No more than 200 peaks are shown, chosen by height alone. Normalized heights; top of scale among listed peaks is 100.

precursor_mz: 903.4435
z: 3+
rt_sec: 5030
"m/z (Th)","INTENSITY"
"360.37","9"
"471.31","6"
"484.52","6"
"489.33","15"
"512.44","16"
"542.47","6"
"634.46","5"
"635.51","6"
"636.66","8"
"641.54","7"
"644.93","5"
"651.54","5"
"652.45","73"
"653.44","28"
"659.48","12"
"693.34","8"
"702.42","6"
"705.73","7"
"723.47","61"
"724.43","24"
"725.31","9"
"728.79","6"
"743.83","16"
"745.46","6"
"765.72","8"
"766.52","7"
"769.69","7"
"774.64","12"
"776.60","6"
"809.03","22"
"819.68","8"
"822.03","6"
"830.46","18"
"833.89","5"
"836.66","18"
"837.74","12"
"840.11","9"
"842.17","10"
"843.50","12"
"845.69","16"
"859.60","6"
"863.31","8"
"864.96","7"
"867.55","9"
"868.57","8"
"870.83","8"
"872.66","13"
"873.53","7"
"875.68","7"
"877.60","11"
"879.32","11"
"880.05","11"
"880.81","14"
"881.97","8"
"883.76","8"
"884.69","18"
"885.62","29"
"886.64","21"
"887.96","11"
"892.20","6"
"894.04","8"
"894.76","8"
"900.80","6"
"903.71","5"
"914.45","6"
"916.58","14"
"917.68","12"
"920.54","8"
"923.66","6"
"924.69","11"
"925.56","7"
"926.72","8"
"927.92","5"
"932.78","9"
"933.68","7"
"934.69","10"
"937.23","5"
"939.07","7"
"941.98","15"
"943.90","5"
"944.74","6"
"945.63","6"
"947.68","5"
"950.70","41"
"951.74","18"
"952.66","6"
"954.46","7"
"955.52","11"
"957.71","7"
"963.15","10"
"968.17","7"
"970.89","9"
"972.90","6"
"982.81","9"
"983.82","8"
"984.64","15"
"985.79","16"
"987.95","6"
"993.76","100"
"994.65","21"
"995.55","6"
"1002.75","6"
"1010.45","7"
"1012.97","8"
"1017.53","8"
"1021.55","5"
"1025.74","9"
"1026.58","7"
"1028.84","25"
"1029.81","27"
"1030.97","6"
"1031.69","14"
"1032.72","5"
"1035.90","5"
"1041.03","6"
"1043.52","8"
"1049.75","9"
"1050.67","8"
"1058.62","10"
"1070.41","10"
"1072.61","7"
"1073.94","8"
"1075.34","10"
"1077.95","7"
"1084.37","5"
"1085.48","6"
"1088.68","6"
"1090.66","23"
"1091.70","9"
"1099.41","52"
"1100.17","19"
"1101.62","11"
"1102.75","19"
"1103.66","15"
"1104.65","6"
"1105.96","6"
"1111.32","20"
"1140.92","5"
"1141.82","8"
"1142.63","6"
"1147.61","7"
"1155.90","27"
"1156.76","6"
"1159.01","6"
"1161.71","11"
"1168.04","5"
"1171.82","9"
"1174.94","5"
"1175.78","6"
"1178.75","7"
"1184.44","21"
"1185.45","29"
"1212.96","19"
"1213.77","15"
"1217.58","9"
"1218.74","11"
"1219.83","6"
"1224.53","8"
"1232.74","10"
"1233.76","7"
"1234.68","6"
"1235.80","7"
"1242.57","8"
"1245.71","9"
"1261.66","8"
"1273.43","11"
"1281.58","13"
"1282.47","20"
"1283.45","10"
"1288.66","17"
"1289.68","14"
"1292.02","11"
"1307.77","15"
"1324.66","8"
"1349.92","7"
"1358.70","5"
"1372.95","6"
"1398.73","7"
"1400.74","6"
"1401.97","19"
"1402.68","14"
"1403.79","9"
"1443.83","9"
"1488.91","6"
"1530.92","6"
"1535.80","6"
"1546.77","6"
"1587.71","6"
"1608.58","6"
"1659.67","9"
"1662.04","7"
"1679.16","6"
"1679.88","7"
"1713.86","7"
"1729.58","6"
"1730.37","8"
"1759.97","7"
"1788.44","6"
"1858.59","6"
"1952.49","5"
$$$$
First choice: VAEVLFDAADAN(deam)AIEEVNLAYENVK
Certainty: probable
Precursor error: -5.2 ppm | Backbone bonds with an ion: 19 of 24 | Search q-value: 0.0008 | Protein's organism: Mus musculus | Measured neutral mass: 2707.309 Da
Marked peaks:
360.37  y3
489.33  y4
512.44  b5
634.46  y5-H2O
641.54  b6-H2O
652.45  y5
653.44  y5 13C
659.48  b6
723.47  y6
724.43  y6 13C
774.64  b7
836.66  y7
837.74  y7 13C
845.69  b8
880.05  b17 2+
916.58  b9
932.78  y17 2+
950.70  y8
951.74  y8 13C
968.17  y18 2+
993.76  b19 2+
1025.74  y19 2+
1031.69  b10
1049.75  y9
1050.67  y9 13C
1099.41  y20 2+
1102.75  b11
1103.66  b11 13C
1155.90  y21 2+
1161.71  y10-NH3
1178.75  y10
1217.58  b12
1288.66  b13
1289.68  b13 13C
1307.77  y11
1401.97  b14
1530.92  b15

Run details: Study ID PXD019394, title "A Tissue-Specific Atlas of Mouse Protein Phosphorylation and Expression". The sample was obtained from Mus musculus. Experimental condition: run type: fraction series; material: brain; extract: whole proteome, in-gel tryptic digest; fraction: 1. Proteins were cut into peptides with trypsin. How were the spectra acquired? On LTQ Orbitrap, using CID. Fragment tolerance: 0.5 m/z.